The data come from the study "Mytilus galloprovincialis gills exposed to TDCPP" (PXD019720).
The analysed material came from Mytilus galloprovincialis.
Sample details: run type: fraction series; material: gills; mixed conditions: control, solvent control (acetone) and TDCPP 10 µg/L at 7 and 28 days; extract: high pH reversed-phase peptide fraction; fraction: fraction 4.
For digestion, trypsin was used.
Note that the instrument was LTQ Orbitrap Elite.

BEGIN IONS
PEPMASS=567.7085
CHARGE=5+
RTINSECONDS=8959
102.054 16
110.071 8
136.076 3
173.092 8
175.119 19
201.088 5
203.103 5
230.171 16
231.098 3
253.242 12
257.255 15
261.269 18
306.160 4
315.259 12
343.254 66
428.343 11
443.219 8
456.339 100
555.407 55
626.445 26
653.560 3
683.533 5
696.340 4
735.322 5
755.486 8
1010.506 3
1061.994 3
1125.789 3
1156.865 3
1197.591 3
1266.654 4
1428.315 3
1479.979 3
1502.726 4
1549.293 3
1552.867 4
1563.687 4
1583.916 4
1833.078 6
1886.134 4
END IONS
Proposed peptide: [TMT6plex]-LIVAETELERTEEK[TMT6plex]YEHMR
Confidence in the match: very high
Runners-up: -
PTMs: a TMT 6/10/11-plex tag on the N-terminus and a TMT 6/10/11-plex tag on K14; Monoisotopic mass: 2833.5050 Da; Error: +0.4 ppm; Intensity explained: 77%; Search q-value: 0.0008
Fragment matches: 456.339 [b2]; 343.254 [b1]; 555.407 [b3]; 626.445 [b4]; 175.119 [y1]; 230.171 [cleaved tag]; 102.054 [imm. E]; 315.259 [a1]; 428.343 [a2]; 443.219 [y3]; 755.486 [b5]; 110.071 [imm. H]; 173.092 [int. AE-CO]; 203.103 [int. ET-CO]; 735.322 [y5]; 201.088 [int. AE]; 306.160 [y2]; 231.098 [int. ET]; 136.076 [imm. Y]